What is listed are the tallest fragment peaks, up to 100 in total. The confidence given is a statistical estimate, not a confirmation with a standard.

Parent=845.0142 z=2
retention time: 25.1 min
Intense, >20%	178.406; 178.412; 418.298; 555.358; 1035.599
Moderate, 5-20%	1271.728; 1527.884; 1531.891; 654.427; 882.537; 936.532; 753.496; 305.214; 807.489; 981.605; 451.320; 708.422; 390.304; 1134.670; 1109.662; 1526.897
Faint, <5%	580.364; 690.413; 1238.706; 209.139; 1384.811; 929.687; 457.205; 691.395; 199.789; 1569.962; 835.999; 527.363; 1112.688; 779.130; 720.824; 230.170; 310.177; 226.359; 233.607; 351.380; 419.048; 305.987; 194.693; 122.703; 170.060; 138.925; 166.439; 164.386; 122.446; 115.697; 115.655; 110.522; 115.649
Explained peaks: 305.21 -> tag ion, 390.30 -> a1, 418.30 -> b1, 451.32 -> y1, 527.36 -> a2, 555.36 -> b2, 580.36 -> y2, 654.43 -> b3, 690.41 -> y3-H2O, 691.40 -> y3-NH3, 708.42 -> y3, 753.50 -> b4, 807.49 -> y4, 882.54 -> b5, 936.53 -> y5, 981.61 -> b6, 1035.60 -> y6, 1109.66 -> b7, 1134.67 -> y7, 1238.71 -> b8, 1271.73 -> y8
Possible sequences:
- [TMTpro]-IHVVEVQEK[TMTpro] - 0.99
Chemical formula: C64[13C]14H131N15[15N]4O21
Theoretical neutral mass: 1688.0118 Da
Matched intensity: 45%
Backbone bonds with an ion: 8 of 8
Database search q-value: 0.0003
Protein's organism: Homo sapiens
Measured neutral mass: 1688.014 Da
Termini: one end was not made by the enzyme
Order not fixed by the main ion series: none

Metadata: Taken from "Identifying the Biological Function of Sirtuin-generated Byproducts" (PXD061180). The sample was sourced from Homo sapiens. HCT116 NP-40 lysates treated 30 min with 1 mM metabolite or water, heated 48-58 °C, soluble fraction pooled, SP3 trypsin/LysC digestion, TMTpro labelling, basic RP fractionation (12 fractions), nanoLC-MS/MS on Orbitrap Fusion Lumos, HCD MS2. The sample: strain: HCT116; material: cell lysate; extract: soluble fraction after 48-58 °C heat gradient; multiplexed treatments: water control, O-acetyl-ADP-ribose, ADP-ribose, nicotinamide, NAD, AMP (1 mM each). Digestion protease: trypsin. Fragmentation by HCD; spectra measured on Orbitrap Fusion Lumos.